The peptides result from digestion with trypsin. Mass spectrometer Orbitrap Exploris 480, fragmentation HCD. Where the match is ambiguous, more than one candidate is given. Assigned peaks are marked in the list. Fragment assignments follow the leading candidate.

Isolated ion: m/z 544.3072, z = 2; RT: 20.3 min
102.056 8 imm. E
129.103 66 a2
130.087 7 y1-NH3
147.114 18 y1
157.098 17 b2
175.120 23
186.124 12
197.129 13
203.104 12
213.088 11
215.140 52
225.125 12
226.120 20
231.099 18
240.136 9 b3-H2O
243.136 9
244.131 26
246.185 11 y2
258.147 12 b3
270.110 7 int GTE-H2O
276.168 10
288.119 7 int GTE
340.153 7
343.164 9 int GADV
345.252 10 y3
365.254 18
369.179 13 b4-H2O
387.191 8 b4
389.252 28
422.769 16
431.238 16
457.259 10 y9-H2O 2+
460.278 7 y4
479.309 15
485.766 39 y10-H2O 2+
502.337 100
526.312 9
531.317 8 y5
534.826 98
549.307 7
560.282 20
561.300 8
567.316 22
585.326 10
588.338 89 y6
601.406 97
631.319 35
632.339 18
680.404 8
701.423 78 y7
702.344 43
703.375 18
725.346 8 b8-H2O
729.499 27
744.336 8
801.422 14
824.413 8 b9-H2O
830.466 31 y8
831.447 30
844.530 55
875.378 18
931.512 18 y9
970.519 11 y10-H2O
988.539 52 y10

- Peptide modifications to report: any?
  No, none.

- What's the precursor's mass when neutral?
  Multiplying (m/z − 1.00728) by 2 gives a neutral mass of 1086.600 Da.

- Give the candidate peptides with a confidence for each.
  VGTELGADVVK
Certainty: very strong
Further peaks fit a co-eluting peptide: ELDKVILTR, charge 2, m/z 543.83; its peaks: y1 175.120, b2 243.136, y2 276.168, y3 389.252, y4 502.337, b5 585.326, y5 601.406, y6 729.499, y7 844.530